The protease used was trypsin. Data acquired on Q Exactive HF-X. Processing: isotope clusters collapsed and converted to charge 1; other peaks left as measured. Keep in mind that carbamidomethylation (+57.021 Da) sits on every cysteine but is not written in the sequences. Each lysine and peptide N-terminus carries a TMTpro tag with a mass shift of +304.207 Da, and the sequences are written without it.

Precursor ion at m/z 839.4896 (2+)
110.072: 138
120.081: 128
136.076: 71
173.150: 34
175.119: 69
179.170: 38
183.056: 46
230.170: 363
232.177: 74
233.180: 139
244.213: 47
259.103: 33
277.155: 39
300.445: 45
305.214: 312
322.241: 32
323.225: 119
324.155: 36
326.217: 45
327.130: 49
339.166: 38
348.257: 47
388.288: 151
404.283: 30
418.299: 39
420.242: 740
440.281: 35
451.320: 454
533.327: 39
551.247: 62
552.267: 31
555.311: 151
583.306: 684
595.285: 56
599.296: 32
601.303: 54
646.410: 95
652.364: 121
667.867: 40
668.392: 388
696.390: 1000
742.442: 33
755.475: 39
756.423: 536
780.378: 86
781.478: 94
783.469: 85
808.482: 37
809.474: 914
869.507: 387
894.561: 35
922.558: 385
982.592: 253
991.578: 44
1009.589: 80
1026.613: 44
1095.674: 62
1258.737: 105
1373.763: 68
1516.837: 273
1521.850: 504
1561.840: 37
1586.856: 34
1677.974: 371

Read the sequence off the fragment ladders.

With m/z 839.4896 and charge 2+, the precursor has a neutral mass of 1676.965 Da.

y ions in order from the C-terminus, measured from water plus a proton (19.018):
y1 451.320: +432.302 = K(+304.21)
y 756.423: +305.103 = an unread stretch
y 869.507: +113.084 = L/I
y 982.592: +113.085 = L/I
y 1095.674: +113.082 = L/I
y 1258.737: +163.063 = Y
Remainder from the last y ion to MH+: 419.23 = D with the terminal +304.21

The b-ion series, read from the N-terminus, with a start of 1.007 (one proton):
b1 420.242: +419.235 = D with the terminal +304.21
b2 583.306: +163.064 = Y
b3 696.390: +113.084 = L/I
b4 809.474: +113.084 = L/I
b5 922.558: +113.084 = L/I
b6 1009.589: +87.031 = S
Whole peptide (MH+, less water) minus the last b ion: 650.37 = an unread stretch

b 1009.589 plus y 451.320 differs from the neutral mass plus two protons by 218.07 = a gap that fits A + M(+15.99), or M + S (order open)

Putting the steps together: DYLLLS[gap 218.07]K. This is not a full sequence. Any L could be I.

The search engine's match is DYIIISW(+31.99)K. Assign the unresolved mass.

218.07: W(+31.99), 218.069 by calculation
The peptide's calculated mass is 1676.963 Da.

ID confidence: 90%
Matched peaks: y1 (451.320); y3 (756.423); y4 (869.507); y5 (982.592); y6 (1095.674); y7 (1258.737); b1 (420.242); b2 (583.306); b3 (696.390); b4 (809.474); b5 (922.558); b6 (1009.589); y2-17 (652.364); b6-18 (991.578); a2 (555.311); a3 (668.392); a4 (781.478); a5 (894.561); prec (1677.974); int. YI (277.155); imm(Y) (136.076); whole tag (305.214)